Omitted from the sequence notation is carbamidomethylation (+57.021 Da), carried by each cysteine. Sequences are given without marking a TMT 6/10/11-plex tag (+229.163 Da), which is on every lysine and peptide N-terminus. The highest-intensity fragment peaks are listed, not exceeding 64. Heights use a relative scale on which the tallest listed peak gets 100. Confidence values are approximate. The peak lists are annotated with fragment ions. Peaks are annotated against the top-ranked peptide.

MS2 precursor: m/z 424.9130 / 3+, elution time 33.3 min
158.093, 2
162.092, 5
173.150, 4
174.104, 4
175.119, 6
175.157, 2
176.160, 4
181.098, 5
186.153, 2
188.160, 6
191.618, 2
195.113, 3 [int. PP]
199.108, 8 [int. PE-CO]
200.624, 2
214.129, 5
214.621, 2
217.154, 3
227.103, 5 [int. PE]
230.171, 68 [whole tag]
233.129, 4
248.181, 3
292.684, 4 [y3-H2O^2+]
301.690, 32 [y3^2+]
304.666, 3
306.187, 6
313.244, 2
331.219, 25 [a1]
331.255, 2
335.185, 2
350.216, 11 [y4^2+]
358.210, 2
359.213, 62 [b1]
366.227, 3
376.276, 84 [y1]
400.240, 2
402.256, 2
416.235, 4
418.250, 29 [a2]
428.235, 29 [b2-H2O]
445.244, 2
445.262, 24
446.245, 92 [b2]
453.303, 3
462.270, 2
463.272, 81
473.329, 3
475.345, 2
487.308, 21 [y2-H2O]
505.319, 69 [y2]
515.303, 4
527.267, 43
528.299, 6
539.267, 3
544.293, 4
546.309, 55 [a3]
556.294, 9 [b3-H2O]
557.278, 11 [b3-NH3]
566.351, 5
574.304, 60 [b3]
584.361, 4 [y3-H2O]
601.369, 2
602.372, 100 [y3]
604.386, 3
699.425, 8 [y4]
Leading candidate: ESQPPEK, 0.98
Mods: only the fixed ones
Elemental formula: C50[13C]8H95N11[15N]2O18
Calculated mass: 1271.7127 Da
Error: +3.5 ppm
Bonds covered: 6 of 6
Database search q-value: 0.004
Source protein: Neurofilament heavy polypeptide (Nefh, P19246)
Species: Mus musculus
Observed mass: 1271.717 Da
Residues the ladder does not order: none

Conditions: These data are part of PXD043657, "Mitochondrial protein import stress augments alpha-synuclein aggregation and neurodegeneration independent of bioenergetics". The sample was taken from Mus musculus. Conditions of this sample: material: spinal cord, Triton X-100 insoluble fraction; extract: 0.5% Triton X-100 insoluble fraction. Proteins were subjected to digestion with trypsin. Instrument | Orbitrap Fusion Lumos.